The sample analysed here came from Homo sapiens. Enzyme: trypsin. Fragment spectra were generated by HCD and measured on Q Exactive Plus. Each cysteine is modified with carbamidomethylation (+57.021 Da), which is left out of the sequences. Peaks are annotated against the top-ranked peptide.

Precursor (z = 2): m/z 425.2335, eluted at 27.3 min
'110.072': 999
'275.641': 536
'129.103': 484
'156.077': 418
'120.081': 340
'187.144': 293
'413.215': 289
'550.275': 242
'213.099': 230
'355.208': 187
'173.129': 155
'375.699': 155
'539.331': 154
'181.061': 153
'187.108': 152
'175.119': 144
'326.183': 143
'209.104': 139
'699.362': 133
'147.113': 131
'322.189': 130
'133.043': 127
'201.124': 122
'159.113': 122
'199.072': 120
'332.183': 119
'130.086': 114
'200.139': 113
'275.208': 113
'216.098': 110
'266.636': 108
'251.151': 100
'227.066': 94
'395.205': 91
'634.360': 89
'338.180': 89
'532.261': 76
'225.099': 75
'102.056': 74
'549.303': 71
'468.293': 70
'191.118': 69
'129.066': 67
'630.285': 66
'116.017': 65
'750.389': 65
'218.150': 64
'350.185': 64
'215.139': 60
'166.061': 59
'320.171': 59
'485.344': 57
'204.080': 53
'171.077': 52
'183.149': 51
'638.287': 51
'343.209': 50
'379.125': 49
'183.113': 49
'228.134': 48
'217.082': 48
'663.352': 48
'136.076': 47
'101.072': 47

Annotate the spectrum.
immonium H (110.072) | y1 (156.077) | a2 (159.113) | int(SI-CO) (173.129) | int(SI-H2O) (183.113) | b2 (187.108) | int(SI) (201.124) | y2 (213.099) | int(HS) (225.099) | int(IH) (251.151) | y5-H2O^2+ (266.636) | y5^2+ (275.641) | int(SIH-H2O) (320.171) | y3 (326.183) | y6^2+ (332.183) | int(SIH) (338.180) | y7^2+ (375.699) | y4-H2O (395.205) | y4 (413.215) | y5-H2O (532.261) | y5 (550.275) | y6 (663.352) | y7 (750.389)

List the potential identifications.
VSIHSLGH
ID confidence: 0.99
Runners-up: none close

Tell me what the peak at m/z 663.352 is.
The ion observed at m/z 663.352 is y6. It represents the last 6 residues (IHSLGH), charge 1+.